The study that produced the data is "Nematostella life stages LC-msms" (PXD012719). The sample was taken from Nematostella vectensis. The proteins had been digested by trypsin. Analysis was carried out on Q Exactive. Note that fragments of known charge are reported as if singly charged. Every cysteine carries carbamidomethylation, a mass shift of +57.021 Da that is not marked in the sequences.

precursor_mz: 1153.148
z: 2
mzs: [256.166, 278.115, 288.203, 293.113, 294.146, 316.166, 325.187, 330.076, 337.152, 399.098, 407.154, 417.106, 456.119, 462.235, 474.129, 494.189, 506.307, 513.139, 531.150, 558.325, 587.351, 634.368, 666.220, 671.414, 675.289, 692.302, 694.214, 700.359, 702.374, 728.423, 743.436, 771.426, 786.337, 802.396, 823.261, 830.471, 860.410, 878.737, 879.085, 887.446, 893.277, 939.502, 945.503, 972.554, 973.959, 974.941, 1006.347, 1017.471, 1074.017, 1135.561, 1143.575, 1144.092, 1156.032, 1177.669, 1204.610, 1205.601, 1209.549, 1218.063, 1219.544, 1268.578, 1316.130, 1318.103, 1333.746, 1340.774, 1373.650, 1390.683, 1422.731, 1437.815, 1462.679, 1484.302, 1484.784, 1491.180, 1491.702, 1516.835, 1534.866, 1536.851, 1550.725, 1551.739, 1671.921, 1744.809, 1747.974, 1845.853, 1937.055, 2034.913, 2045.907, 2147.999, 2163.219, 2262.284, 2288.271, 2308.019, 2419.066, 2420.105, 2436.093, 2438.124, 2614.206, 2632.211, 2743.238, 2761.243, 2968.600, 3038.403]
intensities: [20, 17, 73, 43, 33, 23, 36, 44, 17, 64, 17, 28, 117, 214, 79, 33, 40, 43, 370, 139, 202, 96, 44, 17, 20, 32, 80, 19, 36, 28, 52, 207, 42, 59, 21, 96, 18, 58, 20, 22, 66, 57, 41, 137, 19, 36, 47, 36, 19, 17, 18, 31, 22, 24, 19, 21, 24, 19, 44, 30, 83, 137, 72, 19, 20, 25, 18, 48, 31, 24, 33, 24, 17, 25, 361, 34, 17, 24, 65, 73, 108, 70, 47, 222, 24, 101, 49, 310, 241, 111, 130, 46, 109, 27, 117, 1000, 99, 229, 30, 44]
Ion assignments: 558.325 = y5, 671.414 = y6 +L, 972.554 = y9 +PGF, 1340.774 = y13, 1437.815 = y14 +P, 1534.866 = y15 +P, 1671.921 = y16 +H, 1937.055 = y18 +HQ, 2163.219 = y20 +IL, 256.166 = b2 +(carb)-VI, 506.307 = b4 +LH, 634.368 = b5 +Q, 771.426 = b6 +H, 1333.746 = b12, 1747.974 = b16, 1516.835 = y15-H2O, 743.436 = a6
Likeliest peptide: (carb)-VILHQHPPGPTIPGFLPNSLK
Posterior probability: 0.80
Could also be: something else (prob. 0.20)